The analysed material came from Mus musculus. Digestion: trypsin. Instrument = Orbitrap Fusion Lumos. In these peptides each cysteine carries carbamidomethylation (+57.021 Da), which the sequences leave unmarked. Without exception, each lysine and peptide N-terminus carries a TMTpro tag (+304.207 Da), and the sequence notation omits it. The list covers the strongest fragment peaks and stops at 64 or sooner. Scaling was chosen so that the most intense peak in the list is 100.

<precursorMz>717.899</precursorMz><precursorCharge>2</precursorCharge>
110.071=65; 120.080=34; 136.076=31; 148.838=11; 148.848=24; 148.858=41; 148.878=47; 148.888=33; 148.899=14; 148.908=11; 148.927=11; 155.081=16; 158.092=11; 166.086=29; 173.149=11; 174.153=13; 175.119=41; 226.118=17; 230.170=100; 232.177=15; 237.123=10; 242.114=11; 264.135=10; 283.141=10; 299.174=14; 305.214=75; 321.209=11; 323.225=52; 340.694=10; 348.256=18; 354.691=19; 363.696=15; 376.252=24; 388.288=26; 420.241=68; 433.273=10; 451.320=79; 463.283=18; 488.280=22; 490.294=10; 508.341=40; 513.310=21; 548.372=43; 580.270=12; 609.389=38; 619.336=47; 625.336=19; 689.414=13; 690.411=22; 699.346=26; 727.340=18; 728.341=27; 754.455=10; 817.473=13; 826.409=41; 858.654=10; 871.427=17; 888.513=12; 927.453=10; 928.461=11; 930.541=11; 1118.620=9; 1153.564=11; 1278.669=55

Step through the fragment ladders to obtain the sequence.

The precursor ion at m/z 717.899 carries charge 2+, so its neutral mass is 1433.783 Da.

Reading from the C-terminal end, the y series starts at water plus a proton (19.018):
y1 451.320: +432.302 = K(+304.21)
y2 508.341: +57.021 = G
y3 609.389: +101.048 = T
Intact peptide (MH+) less the final y ion: 825.40 = an unread stretch

b ladder, read from the N-terminal end, beginning with a proton (1.007):
b1 420.241: +419.234 = D with the terminal +304.21
b2 580.270: +160.029 = C(+57.02)
b3 727.340: +147.070 = F
b4 826.409: +99.069 = V
b5 927.453: +101.044 = T
Final b -> MH+ less water: 489.33 = possibly G + K(+304.21) (order not shown)

The peptide in the match is DCFVTGK, at 1433.783 Da by calculation.

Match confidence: 99%
Identified fragments: 120.080 [F immonium], 305.214 [whole tag], 420.241 [b1], 451.320 [y1], 508.341 [y2], 580.270 [b2], 609.389 [y3], 699.346 [a3], 727.340 [b3], 826.409 [b4], 927.453 [b5], 928.461 [b5 isotope]